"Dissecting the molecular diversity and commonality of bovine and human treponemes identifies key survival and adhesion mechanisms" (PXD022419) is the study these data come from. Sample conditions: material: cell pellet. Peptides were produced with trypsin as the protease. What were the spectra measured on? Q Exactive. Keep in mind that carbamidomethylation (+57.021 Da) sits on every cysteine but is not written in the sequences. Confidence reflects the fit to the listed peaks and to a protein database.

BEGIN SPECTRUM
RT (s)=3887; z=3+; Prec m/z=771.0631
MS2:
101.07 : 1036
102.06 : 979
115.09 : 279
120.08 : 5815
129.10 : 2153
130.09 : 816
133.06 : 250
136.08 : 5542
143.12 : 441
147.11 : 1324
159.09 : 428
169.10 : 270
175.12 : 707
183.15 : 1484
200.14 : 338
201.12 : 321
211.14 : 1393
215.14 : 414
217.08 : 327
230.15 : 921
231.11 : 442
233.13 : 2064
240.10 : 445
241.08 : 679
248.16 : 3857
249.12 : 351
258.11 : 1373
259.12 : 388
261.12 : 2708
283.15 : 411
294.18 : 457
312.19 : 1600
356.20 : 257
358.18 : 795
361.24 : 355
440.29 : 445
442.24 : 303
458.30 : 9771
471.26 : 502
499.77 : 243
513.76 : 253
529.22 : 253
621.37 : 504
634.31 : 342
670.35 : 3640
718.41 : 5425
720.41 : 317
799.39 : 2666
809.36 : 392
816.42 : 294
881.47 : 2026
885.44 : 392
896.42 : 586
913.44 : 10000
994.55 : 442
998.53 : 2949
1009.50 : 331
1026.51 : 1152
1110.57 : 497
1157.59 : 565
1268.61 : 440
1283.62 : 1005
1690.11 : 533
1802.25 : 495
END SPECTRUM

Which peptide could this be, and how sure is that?
GLRDLDENIQEFYPYPITK
Confidence: 0.99
Runners-up: none in contention

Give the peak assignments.
101.07: imm Q
102.06: imm E
120.08: imm F
129.10: y1-H2O
130.09: y1-NH3
136.08: imm Y
143.12: a2
147.11: y1
183.15: internal PI-CO
211.14: internal PI
215.14: internal IT
230.15: y2-H2O
233.13: internal YP-CO
240.10: internal QE-H2O
248.16: y2
258.11: internal QE
261.12: internal YP
294.18: internal PIT-H2O
312.19: internal PIT
358.18: internal PYP
361.24: y3
440.29: y4-H2O
442.24: b4
458.30: y4
471.26: internal PYPI
513.76: b9++
621.37: y5
634.31: y10-H2O++
670.35: b6
718.41: y6
799.39: b7
881.47: y7
885.44: a8
896.42: b8-NH3
913.44: b8
998.53: a9
1009.50: b9-NH3
1026.51: b9
1157.59: y9
1268.61: y10-NH3
1283.62: b11